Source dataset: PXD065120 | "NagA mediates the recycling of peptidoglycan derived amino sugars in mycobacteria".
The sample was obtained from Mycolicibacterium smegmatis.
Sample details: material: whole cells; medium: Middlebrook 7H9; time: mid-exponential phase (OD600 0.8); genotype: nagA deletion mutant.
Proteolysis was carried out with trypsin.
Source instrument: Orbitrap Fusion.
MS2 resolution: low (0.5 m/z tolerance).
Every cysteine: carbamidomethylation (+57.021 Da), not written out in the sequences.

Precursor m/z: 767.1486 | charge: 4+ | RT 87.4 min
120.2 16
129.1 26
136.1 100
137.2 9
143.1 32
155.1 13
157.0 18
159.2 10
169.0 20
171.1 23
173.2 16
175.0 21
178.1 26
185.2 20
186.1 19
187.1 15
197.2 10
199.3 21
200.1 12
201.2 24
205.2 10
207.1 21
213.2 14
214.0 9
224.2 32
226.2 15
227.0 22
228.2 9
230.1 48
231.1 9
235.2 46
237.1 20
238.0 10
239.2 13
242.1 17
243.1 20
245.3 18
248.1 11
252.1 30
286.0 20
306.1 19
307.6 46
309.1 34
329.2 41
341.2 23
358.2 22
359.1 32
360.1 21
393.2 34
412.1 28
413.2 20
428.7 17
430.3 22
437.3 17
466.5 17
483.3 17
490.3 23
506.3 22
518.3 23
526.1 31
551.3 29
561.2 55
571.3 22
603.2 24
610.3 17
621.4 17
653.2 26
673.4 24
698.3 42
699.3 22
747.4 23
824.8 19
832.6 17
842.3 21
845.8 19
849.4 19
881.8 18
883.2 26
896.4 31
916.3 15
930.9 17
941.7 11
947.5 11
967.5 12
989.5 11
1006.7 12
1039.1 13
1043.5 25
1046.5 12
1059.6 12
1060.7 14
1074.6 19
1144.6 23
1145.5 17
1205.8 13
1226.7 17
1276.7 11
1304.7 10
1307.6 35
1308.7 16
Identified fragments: 175.0: y1 +R, 518.3: y4 +TLE, 309.1: y5++ +V, 1226.7: y10, 881.8: y15++, 1060.7: y19++, 1144.6: y21++ +AP, 849.4: b7, 1074.6: b10 +PGA, 1304.7: b12 +MV, 226.2: b2-H2O, 136.1: imm Y
ID: SREIYEAPGAMVLITAHTELEHVTLER
Assignment confidence: 99%
Modified residues: none | Elemental formula: C134H217N37O43S | Mass error: +0.0 ppm | Source protein: Argininosuccinate synthase (argG, A0QYS6) | Organism: Mycolicibacterium smegmatis | Stretches of unproven order: S1-E6, G9-A10, M11-V12, L13-H17, T18-H22, T24-E26